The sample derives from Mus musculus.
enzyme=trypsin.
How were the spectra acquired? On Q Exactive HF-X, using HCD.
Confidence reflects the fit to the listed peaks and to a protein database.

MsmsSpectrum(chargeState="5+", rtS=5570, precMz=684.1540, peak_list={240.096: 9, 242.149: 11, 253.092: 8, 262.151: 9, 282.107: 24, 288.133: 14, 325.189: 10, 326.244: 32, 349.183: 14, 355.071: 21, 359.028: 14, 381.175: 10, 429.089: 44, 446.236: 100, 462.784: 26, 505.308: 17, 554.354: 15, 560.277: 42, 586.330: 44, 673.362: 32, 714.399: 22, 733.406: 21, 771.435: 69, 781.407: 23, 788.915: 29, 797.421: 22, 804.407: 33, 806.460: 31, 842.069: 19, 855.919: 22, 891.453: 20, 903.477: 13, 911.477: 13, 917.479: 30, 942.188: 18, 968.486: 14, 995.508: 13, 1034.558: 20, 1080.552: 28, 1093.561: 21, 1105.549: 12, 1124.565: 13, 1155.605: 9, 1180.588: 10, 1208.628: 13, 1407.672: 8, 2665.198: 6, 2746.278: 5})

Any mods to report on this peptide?
Modifications to report: none.

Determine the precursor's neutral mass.
First m/z − 1.00728, then × 5: 3415.734 Da.

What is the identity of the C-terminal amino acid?
Arginine (R).

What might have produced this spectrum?
HDNKVTWLVSWTENIQGSIKYIMLNPSSR
Estimated probability: 0.99
Could also be: none

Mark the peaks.
446.236 y4, 560.277 y5, 804.407 y7, 673.362 y6, 917.479 y8, 788.915 y14-17^2+, 1080.552 y9, 855.919 b14^2+, 797.421 y14^2+, 733.406 y13^2+, 1093.561 b9, 349.183 y3, 288.133 int(TW), 1208.628 y10, 242.149 int(IQ), 325.189 int(LNP), 1180.588 b10, 262.151 y2, 253.092 b2

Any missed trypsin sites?
2: after K4 and K20.

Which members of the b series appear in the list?
b2, b9, b10 and b14.

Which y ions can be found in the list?
y2, y3, y4, y5, y6, y7, y8, y9, y10, y13 and y14.

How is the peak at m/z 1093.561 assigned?
m/z 1093.561 is due to b9, that is, the first 9 residues (HDNKVTWLV), charge 1+.